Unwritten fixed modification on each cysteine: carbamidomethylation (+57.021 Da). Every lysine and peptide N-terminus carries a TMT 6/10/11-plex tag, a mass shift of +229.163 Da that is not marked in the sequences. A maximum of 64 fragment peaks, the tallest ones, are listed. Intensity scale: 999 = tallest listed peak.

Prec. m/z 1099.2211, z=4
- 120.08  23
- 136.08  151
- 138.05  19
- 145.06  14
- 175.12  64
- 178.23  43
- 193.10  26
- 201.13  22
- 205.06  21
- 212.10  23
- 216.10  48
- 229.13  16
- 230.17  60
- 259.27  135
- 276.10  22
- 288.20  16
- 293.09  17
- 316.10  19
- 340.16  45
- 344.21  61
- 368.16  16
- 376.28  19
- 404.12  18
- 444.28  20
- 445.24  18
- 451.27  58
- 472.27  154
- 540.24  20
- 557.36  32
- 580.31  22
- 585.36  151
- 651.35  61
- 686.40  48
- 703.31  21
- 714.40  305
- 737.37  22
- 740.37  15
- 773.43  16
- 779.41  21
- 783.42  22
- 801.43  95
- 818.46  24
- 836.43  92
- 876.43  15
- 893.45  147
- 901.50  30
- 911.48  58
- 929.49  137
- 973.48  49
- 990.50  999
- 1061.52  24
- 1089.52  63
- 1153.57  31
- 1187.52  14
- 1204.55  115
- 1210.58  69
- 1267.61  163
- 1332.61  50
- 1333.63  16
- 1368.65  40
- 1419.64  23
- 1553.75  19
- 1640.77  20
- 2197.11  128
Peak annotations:
  175.12 y1
  288.20 y2
  451.27 y3
  580.31 y4
  651.35 y5
  779.41 y6
  836.43 y7
  893.45 y8
  990.50 y9
  1153.57 y10
  1210.58 y11
  1267.61 y12
  1368.65 y13
  1553.75 y15
  1640.77 y16
  344.21 b1
  472.27 b2
  585.36 b3
  714.40 b4
  801.43 b5
  929.49 b6
  1089.52 b7
  1204.55 b8
  1332.61 b9
  1419.64 b10
  876.43 y8-NH3
  973.48 y9-NH3
  783.42 b5-H2O
  911.48 b6-H2O
  1187.52 b8-NH3
  444.28 a2
  557.36 a3
  686.40 a4
  773.43 a5
  901.50 a6
  1061.52 a7
  145.06 internal-SG
  205.06 internal-M[+15.9949]G
  212.10 internal-PGG
  216.10 internal-SQ
  276.10 internal-M[+15.9949]GA
  340.16 internal-PGGQ
  368.16 internal-YFG
  404.12 internal-QCD
  540.24 internal-PGGQAE
  120.08 imm(F)
  136.08 imm(Y)
  230.17 whole tag
Proposed peptide: NQLESQCDQSNDNGEM[+15.9949]GAYFGYSGQTGGYPGGQAEYLR (very likely, 90%)
Elemental formula: C181[13C]4H270N51[15N]O69S2
Calculated mass: 4392.8763 Da
Precursor error: -4.8 ppm
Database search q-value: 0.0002
Source protein: Uncharacterized zinc-type alcohol dehydrogenase-like protein AdhB (adhB, O06012)
Protein positions: 98-135
Species: Bacillus subtilis
Measured neutral mass: 4392.855 Da

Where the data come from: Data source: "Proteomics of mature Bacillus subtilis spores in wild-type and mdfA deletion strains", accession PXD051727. Organism: Bacillus subtilis PY79. The sample: strain: PY79; material: mature spores; extract: high pH reversed-phase peptide fraction; fraction: 2. The proteins had been digested by trypsin. The peptides were measured on Orbitrap Fusion.